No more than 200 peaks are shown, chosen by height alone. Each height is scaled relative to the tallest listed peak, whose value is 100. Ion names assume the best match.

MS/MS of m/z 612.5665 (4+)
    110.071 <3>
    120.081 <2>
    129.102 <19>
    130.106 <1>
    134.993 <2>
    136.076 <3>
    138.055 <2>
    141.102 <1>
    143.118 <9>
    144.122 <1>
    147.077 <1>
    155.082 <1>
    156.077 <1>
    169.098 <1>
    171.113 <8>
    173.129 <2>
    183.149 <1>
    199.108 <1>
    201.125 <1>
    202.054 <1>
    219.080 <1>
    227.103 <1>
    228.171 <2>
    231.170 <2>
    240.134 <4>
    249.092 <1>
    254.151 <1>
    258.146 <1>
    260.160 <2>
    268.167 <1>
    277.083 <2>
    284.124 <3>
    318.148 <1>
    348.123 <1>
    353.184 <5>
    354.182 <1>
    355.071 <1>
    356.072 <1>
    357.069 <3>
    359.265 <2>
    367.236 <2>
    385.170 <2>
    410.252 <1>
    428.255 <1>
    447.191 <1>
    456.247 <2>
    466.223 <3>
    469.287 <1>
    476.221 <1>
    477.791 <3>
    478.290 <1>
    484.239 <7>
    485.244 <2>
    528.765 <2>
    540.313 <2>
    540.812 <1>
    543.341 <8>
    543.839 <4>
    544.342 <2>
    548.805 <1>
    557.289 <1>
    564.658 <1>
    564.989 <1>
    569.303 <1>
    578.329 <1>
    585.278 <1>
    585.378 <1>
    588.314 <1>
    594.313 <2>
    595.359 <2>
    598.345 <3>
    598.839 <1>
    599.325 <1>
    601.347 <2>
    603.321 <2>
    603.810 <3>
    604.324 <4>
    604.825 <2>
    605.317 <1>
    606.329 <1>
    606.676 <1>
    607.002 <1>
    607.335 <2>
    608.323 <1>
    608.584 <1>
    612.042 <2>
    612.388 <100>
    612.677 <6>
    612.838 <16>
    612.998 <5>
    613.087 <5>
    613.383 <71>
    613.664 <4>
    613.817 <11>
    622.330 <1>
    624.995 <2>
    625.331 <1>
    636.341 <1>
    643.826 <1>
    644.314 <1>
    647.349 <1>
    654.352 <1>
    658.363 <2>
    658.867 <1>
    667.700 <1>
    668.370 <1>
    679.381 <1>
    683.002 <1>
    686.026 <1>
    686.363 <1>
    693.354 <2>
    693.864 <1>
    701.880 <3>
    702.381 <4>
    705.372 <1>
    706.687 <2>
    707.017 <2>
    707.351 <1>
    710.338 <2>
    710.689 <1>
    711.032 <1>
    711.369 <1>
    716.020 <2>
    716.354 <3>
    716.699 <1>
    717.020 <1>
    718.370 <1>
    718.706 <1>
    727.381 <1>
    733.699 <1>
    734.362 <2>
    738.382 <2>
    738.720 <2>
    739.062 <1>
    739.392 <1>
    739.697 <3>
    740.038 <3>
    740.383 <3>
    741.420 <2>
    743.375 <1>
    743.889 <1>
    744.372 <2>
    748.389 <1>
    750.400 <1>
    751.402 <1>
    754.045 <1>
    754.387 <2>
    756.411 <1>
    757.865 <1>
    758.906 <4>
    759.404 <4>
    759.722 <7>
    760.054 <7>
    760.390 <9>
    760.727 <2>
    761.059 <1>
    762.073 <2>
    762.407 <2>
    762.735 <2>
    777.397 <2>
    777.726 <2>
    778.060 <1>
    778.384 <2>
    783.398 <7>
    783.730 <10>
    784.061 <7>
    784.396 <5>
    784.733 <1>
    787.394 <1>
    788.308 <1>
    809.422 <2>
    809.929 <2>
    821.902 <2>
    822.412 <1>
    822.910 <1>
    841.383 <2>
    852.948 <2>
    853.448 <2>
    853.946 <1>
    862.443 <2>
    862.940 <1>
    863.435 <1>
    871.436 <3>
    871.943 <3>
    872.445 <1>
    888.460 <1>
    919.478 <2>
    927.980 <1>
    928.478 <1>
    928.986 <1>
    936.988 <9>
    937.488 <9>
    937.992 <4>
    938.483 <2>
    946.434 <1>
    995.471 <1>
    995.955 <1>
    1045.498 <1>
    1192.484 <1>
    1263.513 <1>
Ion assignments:
mz,ion
231.170,y2 +VL
359.265,y3 +K
543.341,y9++
658.363,y11++ +DD
701.880,y12++ +S
758.906,y13++ +N
809.422,y14++ +T
852.948,y15++ +S
888.460,y16++ +A
936.988,y17++ +P
624.995,y17+++
667.700,y18+++ +K
759.722,y20+++ +M(+15.99)E
783.398,y21+++ +A
171.113,b2 +VA
318.148,b3 +M(+15.99)
447.191,b4 +E
743.375,b7 +KPA
1045.498,b10 +STN
995.471,b18++
739.697,b20+++ +VK
927.980,y17-H2O++
254.151,b3-CH4SO
679.381,b7-CH4SO
143.118,a2
348.123,int AM(+15.99)E
476.221,int AM(+15.99)EK
144.122,a2 isotope
543.839,y9++ isotope
544.342,y9++ 2nd isotope
625.331,y17+++ isotope
658.867,y11++ isotope
702.381,y12++ isotope
740.038,b20+++ isotope
759.404,y13++ isotope
760.054,y20+++ isotope
760.390,y20+++ 2nd isotope
760.727,y20+++ 3rd isotope
783.730,y21+++ isotope
784.061,y21+++ 2nd isotope
784.396,y21+++ 3rd isotope
809.929,y14++ isotope
853.448,y15++ isotope
853.946,y15++ 2nd isotope
928.478,y17-H2O++ isotope
928.986,y17-H2O++ 2nd isotope
937.488,y17++ isotope
937.992,y17++ 2nd isotope
Best hit: VAM(+15.99)EKPASTNSDDVRDEKVKVL
ID confidence: very strong, 99%
Modified residues: oxidation on M3
Calculated monoisotopic mass: 2446.2374 Da
Precursor error: -0.2 ppm
Matched intensity: 26%
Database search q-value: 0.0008
Species: Homo sapiens
Measured neutral mass: 2446.237 Da
Order not fixed by the main ion series: V14-K18, V21-L22

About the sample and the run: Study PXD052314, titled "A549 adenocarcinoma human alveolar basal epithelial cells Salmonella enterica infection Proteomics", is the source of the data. The study covers Escherichia coli and Homo sapiens. The sample: strain: A549; material: cells. No digest: the peptides were measured without adding a protease. Mass spectrometer: Orbitrap Exploris 480. Fragmentation method: HCD.